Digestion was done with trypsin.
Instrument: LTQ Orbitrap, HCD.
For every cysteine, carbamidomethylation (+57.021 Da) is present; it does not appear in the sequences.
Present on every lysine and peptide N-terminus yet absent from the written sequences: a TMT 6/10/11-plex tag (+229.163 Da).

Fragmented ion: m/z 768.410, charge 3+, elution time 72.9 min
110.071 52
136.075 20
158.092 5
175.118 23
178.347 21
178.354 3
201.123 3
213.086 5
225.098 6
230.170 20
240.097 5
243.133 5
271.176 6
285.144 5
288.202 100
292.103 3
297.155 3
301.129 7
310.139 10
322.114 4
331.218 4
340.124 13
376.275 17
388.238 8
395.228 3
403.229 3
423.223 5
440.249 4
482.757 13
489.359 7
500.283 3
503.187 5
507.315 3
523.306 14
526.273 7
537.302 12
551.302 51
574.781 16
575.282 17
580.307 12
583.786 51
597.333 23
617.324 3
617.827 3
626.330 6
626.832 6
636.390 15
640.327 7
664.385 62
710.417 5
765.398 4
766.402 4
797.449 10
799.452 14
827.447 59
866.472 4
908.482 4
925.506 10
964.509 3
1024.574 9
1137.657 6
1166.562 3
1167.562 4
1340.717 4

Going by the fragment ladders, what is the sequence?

Precursor: m/z 768.410; charge: 3+; neutral mass: 2302.208 Da.

y-ion ladder, read starting at the C-terminus, from H2O plus a proton (19.018):
y1 175.118: +156.100 = R
y2 288.202: +113.084 = L/I
y3 403.229: +115.027 = D
y4 500.283: +97.054 = P
y5 597.333: +97.050 = P
y6 710.417: +113.084 = L/I
y7 797.449: +87.032 = S
y8 925.506: +128.057 = Q
y9 1024.574: +99.068 = V
y10 1137.657: +113.083 = L/I
Whole peptide (MH+) minus the last y ion: 1165.56 = a stretch of undetermined residues

We read the b series from the N-terminus, starting from a proton (1.007):
b1 331.218: +330.211 = T with the terminal +229.16
b2 388.238: +57.020 = G
b3 551.302: +163.064 = Y
b4 664.385: +113.083 = L/I
b5 827.447: +163.062 = Y
b6 964.509: +137.062 = H
b8 1166.562: +202.053 = a gap consistent with D + S

These singly charged ions give only part of the sequence: TGYLYH[202.053]LVQSLPPDLR. I and L are not distinguished.

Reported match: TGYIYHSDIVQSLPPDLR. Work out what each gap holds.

202.053: SD, 202.059 by calculation
Total: 2302.216 Da calculated, 2302.208 Da from the precursor.

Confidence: 99%
Annotation: 110.071 -> immonium H; 136.075 -> immonium Y; 158.092 -> y1-NH3; 175.118 -> y1; 201.123 -> int SL; 213.086 -> int PD; 225.098 -> int HS; 230.170 -> tag ion; 271.176 -> y2-NH3; 288.202 -> y2; 301.129 -> int YH; 310.139 -> int PPD; 322.114 -> int HSD-H2O; 331.218 -> b1; 340.124 -> int HSD; 388.238 -> b2; 395.228 -> int SLPP; 403.229 -> y3; 423.223 -> int LPPD; 482.757 -> b6 2+; 500.283 -> y4; 503.187 -> int YHSD; 523.306 -> a3; 526.273 -> b7 2+; 551.302 -> b3; 574.781 -> b8-H2O 2+; 575.282 -> b8-H2O 2+ iso1; 580.307 -> y5-NH3; 583.786 -> b8 2+; 597.333 -> y5; 636.390 -> a4; 640.327 -> b9 2+; 664.385 -> b4; 710.417 -> y6; 797.449 -> y7; 799.452 -> a5; 827.447 -> b5; 908.482 -> y8-NH3; 925.506 -> y8; 964.509 -> b6; 1024.574 -> y9; 1137.657 -> y10; 1166.562 -> b8; 1167.562 -> b8 iso1